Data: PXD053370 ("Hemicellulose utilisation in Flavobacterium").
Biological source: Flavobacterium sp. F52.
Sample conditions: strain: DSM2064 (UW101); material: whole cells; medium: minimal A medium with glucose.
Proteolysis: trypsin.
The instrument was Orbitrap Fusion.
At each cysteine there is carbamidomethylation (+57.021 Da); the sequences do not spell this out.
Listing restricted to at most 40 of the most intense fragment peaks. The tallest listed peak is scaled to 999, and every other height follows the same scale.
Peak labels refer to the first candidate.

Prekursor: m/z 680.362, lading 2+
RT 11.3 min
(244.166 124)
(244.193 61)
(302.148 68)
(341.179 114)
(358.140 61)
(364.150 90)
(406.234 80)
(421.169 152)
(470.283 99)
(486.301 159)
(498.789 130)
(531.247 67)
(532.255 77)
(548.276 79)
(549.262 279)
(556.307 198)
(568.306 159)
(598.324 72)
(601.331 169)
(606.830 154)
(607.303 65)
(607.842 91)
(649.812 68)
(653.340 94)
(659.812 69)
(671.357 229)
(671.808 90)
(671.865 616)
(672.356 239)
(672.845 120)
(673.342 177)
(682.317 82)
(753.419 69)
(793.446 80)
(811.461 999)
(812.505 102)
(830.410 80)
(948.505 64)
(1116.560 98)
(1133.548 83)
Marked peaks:
m/z 244.166: y2+
m/z 364.150: b3+
m/z 406.234: y7++
m/z 421.169: b4+
m/z 470.283: y8++
m/z 486.301: y4+
m/z 498.789: y9++
m/z 531.247: b5-H2O+
m/z 549.262: b5+
m/z 556.307: y10++
m/z 568.306: internal PIDNK
m/z 598.324: y11-NH3++
m/z 601.331: y5+
m/z 606.830: y11++
m/z 607.303: b11++
m/z 671.357: precursor-H2O++
m/z 793.446: y7-H2O+
m/z 811.461: y7+
m/z 1116.560: b10+
Peptide: FTDGKPIDNKPK
Estimated probability: 99%
Other contenders: none close
Mods: none | Molecular formula: C61H98N16O19 | Matched intensity: 58% | Bond coverage: 9 of 11 | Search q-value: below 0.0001 | Precursor neutral mass: 1358.709 Da | Stretches of unproven order: P6-I7, N9-K10